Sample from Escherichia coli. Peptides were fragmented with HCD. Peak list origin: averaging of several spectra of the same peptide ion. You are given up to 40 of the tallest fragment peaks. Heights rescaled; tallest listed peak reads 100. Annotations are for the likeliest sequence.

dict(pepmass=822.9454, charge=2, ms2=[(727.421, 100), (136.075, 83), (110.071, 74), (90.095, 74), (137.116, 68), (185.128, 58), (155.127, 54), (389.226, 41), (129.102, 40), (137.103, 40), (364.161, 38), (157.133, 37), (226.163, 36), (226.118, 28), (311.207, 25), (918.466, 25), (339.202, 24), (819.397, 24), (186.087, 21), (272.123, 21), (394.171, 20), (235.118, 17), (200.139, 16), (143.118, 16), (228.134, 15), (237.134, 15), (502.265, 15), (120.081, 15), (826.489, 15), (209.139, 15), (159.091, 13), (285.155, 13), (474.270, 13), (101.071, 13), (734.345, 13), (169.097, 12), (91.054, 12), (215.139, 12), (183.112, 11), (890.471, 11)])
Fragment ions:
727.42 y7
136.08 Imm-Y
110.07 Imm-H
137.12 y1-H2O
185.13 b2
155.13 y1
389.23 y3
364.16 int PEH
157.13 a2
226.16 y2
226.12 int PAG
918.47 b9
339.20 int PAGI
819.40 b8
272.12 int VGD
228.13 int AVG
237.13 int HV
502.27 int PAGIY
826.49 y8
209.14 y2-NH3
169.10 int PA
890.47 a9
Call: LAVGDPEHVPAGIYAK[Label:13C(6)15N(2)] [90%]
Molecular formula: C69[13C]6H117N17[15N]2O22; Calculated monoisotopic mass: 1643.8763 Da; From protein: Molybdate-binding protein ModA (modA, P37329); Protein's organism: Escherichia coli; Stretches of unproven order: L1-A2, V3-H8, P10-I13